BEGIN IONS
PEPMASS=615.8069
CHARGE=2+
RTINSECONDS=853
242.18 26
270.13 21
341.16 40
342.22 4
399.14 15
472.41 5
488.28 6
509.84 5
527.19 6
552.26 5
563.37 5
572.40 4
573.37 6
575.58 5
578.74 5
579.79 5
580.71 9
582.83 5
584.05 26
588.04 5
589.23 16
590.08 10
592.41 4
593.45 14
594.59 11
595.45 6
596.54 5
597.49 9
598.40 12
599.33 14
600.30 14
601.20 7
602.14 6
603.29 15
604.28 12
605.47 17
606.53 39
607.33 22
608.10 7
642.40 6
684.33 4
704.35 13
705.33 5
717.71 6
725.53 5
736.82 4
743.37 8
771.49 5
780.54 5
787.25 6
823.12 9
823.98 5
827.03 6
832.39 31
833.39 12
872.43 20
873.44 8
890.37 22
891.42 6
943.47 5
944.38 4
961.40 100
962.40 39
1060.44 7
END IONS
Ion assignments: 341.16 y3 +PPK; 488.28 y4 +M(ox); 589.23 y5 +T; 704.35 y6 +D; 832.39 y7 +Q; 961.40 y8 +E; 1060.44 y9 +V; 270.13 b2 +(cam)-IV; 399.14 b3 +E; 527.19 b4 +Q; 642.40 b5 +D; 743.37 b6 +T; 890.37 b7 +M(ox); 943.47 y8-H2O; 872.43 b7-H2O; 242.18 a2; 606.53 parent-H2O²⁺; 705.33 y6 13C; 833.39 y7 13C; 873.44 b7-H2O 13C; 891.42 b7 13C; 962.40 y8 13C
Best candidate: (cam)-IVEQDTM(ox)PPK
Chance of being right: 0.80
Close rivals: anything else (confidence 0.20)

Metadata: The sample was prepared from Rattus norvegicus. Recorded for this sample: strain: A10 (ATCC CRL-1476); material: aortic vascular smooth muscle cells; medium: high glucose DMEM with 10% fetal bovine serum; treatment: rabbit serum control pull-down; extract: immunoprecipitate eluate. Protein cleavage by trypsin. Acquisition details: instrument LTQ Orbitrap Elite, fragmentation CID. Fragment masses are of low resolution, good to about 0.5 m/z.